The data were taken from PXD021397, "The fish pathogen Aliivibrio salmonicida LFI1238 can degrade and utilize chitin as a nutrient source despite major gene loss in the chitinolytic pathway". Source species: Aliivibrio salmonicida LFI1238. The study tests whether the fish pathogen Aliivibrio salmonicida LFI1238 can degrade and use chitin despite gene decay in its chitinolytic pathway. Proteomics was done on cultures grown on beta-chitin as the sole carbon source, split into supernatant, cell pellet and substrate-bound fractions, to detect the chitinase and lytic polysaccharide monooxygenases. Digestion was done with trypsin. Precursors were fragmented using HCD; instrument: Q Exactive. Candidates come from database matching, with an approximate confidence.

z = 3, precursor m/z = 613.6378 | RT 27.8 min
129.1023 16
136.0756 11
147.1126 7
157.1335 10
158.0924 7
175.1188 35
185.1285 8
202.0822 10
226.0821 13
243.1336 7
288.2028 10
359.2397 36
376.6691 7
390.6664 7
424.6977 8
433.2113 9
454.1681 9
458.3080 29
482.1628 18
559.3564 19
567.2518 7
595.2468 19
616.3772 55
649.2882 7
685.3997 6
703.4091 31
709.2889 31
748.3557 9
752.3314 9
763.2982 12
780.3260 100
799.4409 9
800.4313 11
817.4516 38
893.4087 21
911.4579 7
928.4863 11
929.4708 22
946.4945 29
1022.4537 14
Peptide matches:
  DNDHLNAIENSGTVALR	99%
Mods: none
Molecular formula: C75H123N25O29
Intensity explained: 87%
Cleavages seen: 13 of 16
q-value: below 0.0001
Protein match: Phosphoribosylformylglycinamidine synthase (purL, B6EH08)
Protein positions: 1219-1235
Organism: Aliivibrio salmonicida
Order taken from the database: D1-H4
Labelled peaks: internal AI-CO (157.1335), y1-NH3 (158.0924), y1 (175.1188), internal AI (185.1285), a2 (202.0822), internal IE (243.1336), y2 (288.2028), y3 (359.2397), b7²⁺ (390.6664), a4 (454.1681), y4 (458.3080), b4 (482.1628), y5 (559.3564), a5 (567.2518), b5 (595.2468), y6 (616.3772), y7-H2O (685.3997), y7 (703.4091), b6 (709.2889), a7 (752.3314), b7-NH3 (763.2982), b7 (780.3260), y8-H2O (799.4409), y8-NH3 (800.4313), y8 (817.4516), b8 (893.4087), y9-H2O (928.4863), y9-NH3 (929.4708), y9 (946.4945), b9 (1022.4537)